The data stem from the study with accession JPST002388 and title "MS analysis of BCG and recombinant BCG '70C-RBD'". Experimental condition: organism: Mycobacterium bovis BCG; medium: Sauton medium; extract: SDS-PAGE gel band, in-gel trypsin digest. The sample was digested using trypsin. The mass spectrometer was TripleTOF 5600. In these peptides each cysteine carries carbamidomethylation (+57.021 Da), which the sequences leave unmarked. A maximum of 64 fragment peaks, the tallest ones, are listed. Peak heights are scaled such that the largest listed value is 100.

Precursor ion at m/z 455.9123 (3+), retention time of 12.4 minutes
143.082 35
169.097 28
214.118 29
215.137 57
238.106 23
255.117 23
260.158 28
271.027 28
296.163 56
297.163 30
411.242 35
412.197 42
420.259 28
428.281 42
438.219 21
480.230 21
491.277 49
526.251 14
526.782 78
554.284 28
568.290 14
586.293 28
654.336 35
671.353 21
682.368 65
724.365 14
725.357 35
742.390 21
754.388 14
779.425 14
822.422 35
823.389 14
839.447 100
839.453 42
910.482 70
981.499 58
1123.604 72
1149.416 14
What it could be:
  ELAAAAPAGADRPR (confident, 99%)
Modifications: none
Formula: C57H96N20O19
Calculated mass: 1364.7161 Da
Bond coverage: 7 of 13
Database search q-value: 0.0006
Precursor neutral mass: 1364.715 Da
Interpreted peaks:
143.082 35 internal AA
169.097 28 internal AP
214.118 29 internal AAA
215.137 57 a2
238.106 23 ?
255.117 23 ?
260.158 28 ?
271.027 28 ?
296.163 56 b3-H2O
297.163 30 ?
411.242 35 y3-NH3
412.197 42 ?
420.259 28 ?
428.281 42 y3
438.219 21 ?
480.230 21 ?
491.277 49 ?
526.251 14 ?
526.782 78 y11 2+
554.284 28 ?
568.290 14 ?
586.293 28 ?
654.336 35 y6-NH3
671.353 21 y6
682.368 65 ?
724.365 14 ?
725.357 35 y7-NH3
742.390 21 y7
754.388 14 ?
779.425 14 ?
822.422 35 y8-NH3
823.389 14 ?
839.447 100 y8
839.453 42 ?
910.482 70 y9
981.499 58 ?
1123.604 72 y12
1149.416 14 ?